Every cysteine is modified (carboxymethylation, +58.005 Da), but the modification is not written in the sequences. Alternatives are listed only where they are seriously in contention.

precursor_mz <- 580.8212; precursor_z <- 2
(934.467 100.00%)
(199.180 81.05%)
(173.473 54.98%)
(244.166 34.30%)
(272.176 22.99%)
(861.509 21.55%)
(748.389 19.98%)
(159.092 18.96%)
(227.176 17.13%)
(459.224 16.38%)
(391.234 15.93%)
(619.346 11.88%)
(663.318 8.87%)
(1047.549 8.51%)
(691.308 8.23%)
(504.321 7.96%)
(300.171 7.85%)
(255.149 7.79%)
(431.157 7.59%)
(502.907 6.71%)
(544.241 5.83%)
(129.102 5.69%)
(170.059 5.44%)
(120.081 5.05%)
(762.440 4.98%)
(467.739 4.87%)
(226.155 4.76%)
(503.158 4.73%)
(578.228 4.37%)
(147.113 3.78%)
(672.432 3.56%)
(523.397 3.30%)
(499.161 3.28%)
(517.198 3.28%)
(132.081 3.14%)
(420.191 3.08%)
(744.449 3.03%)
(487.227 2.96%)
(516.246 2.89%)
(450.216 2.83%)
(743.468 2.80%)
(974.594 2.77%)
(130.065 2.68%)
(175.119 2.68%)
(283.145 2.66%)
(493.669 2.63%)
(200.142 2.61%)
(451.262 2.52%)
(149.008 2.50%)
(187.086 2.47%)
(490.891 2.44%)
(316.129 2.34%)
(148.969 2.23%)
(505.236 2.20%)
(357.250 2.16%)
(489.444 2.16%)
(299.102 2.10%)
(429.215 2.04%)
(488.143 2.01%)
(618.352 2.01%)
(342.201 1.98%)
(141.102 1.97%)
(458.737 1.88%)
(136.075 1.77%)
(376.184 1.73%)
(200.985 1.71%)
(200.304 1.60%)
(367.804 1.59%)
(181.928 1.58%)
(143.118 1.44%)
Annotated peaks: 120.08 (imm(F)), 129.10 (y1-18), 147.11 (y1), 159.09 (imm(W)), 199.18 (a2), 226.16 (y2-18), 227.18 (b2), 244.17 (y2), 316.13 (internal WE), 376.18 (internal DIF), 391.23 (y3), 429.22 (internal IWE), 431.16 (internal WED), 458.74 (y7-18^2), 459.22 (y7-17^2), 467.74 (y7^2), 504.32 (y4), 544.24 (internal IWED), 619.35 (y5), 748.39 (y6), 934.47 (y7), 1047.55 (y8)
Top candidate: IIWEDIFPK
Confidence: 0.99
Mods: none
Elemental formula: C58H85N11O14
Precursor mass error: +0.1 ppm
Precursor neutral mass: 1159.628 Da
Probably co-isolated: WIVELYLPK [z=2] - 300.17 (b2), 357.25 (y3), 762.44 (y6), 861.51 (y7), 974.59 (y8)

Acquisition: Sample organism: Sus scrofa. Experimental condition: material: vocal fold; treatment: native (not decellularized). Digestion of the proteins employed trypsin. MS used: Orbitrap Fusion.